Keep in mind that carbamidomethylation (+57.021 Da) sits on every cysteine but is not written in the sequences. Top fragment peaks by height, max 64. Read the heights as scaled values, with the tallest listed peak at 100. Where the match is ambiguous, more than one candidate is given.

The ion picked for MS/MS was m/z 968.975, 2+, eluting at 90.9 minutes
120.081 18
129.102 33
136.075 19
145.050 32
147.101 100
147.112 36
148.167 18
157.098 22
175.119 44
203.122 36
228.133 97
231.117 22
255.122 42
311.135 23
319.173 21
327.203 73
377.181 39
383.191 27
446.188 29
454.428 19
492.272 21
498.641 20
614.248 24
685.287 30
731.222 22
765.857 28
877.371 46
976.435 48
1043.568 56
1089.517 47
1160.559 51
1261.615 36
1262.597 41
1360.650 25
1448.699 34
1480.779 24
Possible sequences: {"MVASTSVTALVNGGQSDSGR": "strong"}
PTMs: none
Elemental formula: C77H133N25O31S
Monoisotopic mass: 1935.9320 Da
Backbone bonds with an ion: 8 of 19
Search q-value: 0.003
Neutral mass: 1935.935 Da
Assigned peaks:
* 175.119 = y1
* 203.122 = a2
* 231.117 = b2
* 319.173 = y3
* 327.203 = internal LVN
* 877.371 = y9
* 976.435 = y10
* 1089.517 = y11
* 1160.559 = y12
* 1261.615 = y13

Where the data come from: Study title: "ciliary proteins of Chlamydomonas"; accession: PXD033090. The material is from Chlamydomonas reinhardtii. Conditions of this sample: strain: 21gr (CC-1690, mt+); genotype: wild type; material: cilia. Proteins were cut into peptides with trypsin. How were the spectra acquired? On Q Exactive HF, using HCD.